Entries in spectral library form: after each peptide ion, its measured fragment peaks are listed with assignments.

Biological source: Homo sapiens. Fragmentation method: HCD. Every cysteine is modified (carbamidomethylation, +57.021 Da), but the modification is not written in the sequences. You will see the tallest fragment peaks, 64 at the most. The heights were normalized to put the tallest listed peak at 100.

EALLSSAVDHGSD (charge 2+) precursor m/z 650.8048
110.071 2 imm. H
120.080 3
129.102 9
134.045 3 y1
136.076 2
155.081 7
171.149 1
173.092 11 a2
175.119 2
183.076 14 b2-18
183.112 2 LS-18 internal
185.128 1 AL internal
199.181 8 LL-28 internal
201.087 38 b2
201.123 4 LS internal
227.175 6 LL internal
233.095 4
245.185 3
253.094 3 DH internal
261.090 5
268.165 10
269.148 1
296.160 23 b3-18
296.193 2
298.212 2 ALL internal
314.171 42 b3
314.207 3 LLS internal
327.204 1
359.027 5
381.249 16
383.192 3
397.146 2 y4-18
399.261 6 a4
401.201 2
409.244 13 b4-18
415.157 12 y4
427.254 8 b4
429.088 7
478.266 5
496.277 14 b5-18
514.289 3 b5
530.185 16 y5
565.297 2
597.266 5
611.239 2 y6-18
629.252 17 y6
636.334 3
645.358 4
654.279 3
674.359 5
700.290 16 y7
741.311 5
769.312 5 y8-18
787.322 37 y8
838.335 6
845.463 3
856.345 10 y9-18
874.354 100 y9
926.304 8
930.500 3
969.428 2 y10-18
987.435 30 y10
1100.520 8 y11
1102.568 2
Assignment confidence: very strong, 99%

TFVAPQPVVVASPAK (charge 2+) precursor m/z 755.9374
101.072 12 imm. Q
110.072 7
115.087 4
120.081 10 imm. F
129.103 13 y1-18
130.087 4 y1-17
136.076 4
147.113 7 y1
171.113 5 VA internal
175.119 12
198.124 7 PQ-28 internal
221.129 55 a2
226.119 41 PQ internal
247.145 3 FV internal
249.124 100 b2
263.140 4
288.203 4
296.197 4 PVV internal
297.156 3 APQ internal
300.156 3
302.150 4
303.171 5
315.203 7 y3
348.193 61 b3
357.250 5
391.234 3 a4
401.219 4 b4-18
402.236 6 y4
419.230 11 b4
422.240 6 PQPV internal
434.270 4 y9^2+
473.273 8 y5
475.239 3
489.295 4 y10-18^2+
492.247 3
493.248 5
521.309 4 PQPVV internal
538.312 4 y11-17^2+
546.825 20 y11^2+
553.336 4 PVVVAS internal
563.852 12
572.341 9 y6
582.345 7 y12^2+
620.377 4 PQPVVV internal
671.410 6 y7
691.413 6
738.467 6
739.448 7
740.313 3
741.326 6
778.449 7
839.391 4
840.392 5
867.531 73 y9
900.513 3
910.427 7
911.431 13
995.592 4 y10
1010.500 7
1092.643 93 y11
1111.546 7
1112.551 8
1163.681 24 y12
1262.750 10 y13
Assignment confidence: very strong, 99%